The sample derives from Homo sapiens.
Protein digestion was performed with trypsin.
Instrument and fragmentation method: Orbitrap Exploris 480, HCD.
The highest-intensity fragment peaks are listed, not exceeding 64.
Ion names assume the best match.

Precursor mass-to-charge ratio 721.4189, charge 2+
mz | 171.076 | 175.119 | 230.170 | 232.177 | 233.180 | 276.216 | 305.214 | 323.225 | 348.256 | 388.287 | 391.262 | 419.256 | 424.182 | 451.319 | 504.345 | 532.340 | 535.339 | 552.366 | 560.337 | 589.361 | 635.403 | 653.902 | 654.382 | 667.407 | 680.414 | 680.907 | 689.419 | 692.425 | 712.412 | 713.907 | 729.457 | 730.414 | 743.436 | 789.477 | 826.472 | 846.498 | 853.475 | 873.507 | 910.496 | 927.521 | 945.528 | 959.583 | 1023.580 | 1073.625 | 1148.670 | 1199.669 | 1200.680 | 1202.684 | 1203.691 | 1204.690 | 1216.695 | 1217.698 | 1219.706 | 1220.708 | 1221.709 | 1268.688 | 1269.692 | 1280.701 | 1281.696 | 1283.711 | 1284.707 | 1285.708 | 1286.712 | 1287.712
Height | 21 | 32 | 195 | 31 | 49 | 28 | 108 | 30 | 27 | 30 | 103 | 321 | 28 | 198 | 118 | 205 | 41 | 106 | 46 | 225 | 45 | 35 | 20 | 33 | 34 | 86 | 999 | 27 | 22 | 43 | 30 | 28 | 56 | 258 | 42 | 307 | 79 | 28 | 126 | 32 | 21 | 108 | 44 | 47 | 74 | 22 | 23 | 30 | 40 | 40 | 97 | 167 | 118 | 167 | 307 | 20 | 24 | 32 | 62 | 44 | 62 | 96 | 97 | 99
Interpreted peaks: 451.32 (y1 +K[+304.2071]), 552.37 (y2 +T), 853.48 (y5 +PGM[+15.9949]), 910.50 (y6 +G), 1023.58 (y7 +L), 419.26 (b1 +[+304.2071]-N), 532.34 (b2 +L), 589.36 (b3 +G), 743.44 (b5 +PG), 535.34 (y2-NH3), 635.40 (y3-CH4SO), 692.43 (y4-CH4SO), 789.48 (y5-CH4SO), 846.50 (y6-CH4SO), 959.58 (y7-CH4SO), 826.47 (b6-CH4SO), 927.52 (b7-CH4SO), 391.26 (a1), 504.35 (a2), 689.42 (precursor-CH4SO^2+), 712.41 (precursor-H2O^2+), 305.21 (whole tag)
Suggested sequence: [+304.2071]-NLGPGM[+15.9949]TK[+304.2071]
Estimated probability: 0.99
Next best: none
Chemical formula: C50[13C]14H110N12[15N]4O18S
Mass error: -1.6 ppm
Backbone bonds with an ion: 6 of 7
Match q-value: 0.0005
Source protein: Vinculin (VCL, P18206)
Taxon: Homo sapiens